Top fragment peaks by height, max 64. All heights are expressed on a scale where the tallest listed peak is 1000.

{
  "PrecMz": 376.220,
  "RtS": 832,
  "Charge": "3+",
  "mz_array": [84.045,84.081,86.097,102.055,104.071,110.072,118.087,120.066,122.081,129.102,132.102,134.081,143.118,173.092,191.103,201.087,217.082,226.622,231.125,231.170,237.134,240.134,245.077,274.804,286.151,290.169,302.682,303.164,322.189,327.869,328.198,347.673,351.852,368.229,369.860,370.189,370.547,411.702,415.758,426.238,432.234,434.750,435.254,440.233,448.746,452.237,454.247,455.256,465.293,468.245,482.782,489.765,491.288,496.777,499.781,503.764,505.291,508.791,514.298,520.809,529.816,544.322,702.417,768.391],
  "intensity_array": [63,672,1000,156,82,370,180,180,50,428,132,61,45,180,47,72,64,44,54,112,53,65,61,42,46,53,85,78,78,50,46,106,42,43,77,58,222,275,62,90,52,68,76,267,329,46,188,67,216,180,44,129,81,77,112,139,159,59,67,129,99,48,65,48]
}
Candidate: KEKHHVHLV
Estimated probability: 0.99
Mods: none | Theoretical neutral mass: 1125.6407 Da | Bond coverage: 5 of 8 | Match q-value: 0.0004 | Residues whose order the peaks leave open: E2-H4, H5-V6
Explained peaks: 118.087 y_1, 231.170 y_2, 368.229 y_3, 302.682 y_5++, 499.781 y_8++, 448.746 b_7++, 505.291 b_8++, 240.134 b_2-H2O, 440.233 b_7-NH3++, 496.777 b_8-NH3++, 370.547 precursor-NH3+++, 84.045 imm. E-H2O, 84.081 imm. K-NH3, 86.097 imm. L/I, 102.055 imm. E, 110.072 imm. H

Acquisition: Taxon: Homo sapiens. Experimental condition: strain: HMy2.C1R transfected with HLA-B*40:02; material: B lymphoblastoid cells; extract: HLA class I-bound peptides (W6/32 immunoaffinity, acid elution). Protease treatment was omitted before the peptides were measured. For these measurements the instrument was Q Exactive and fragmentation was done by HCD.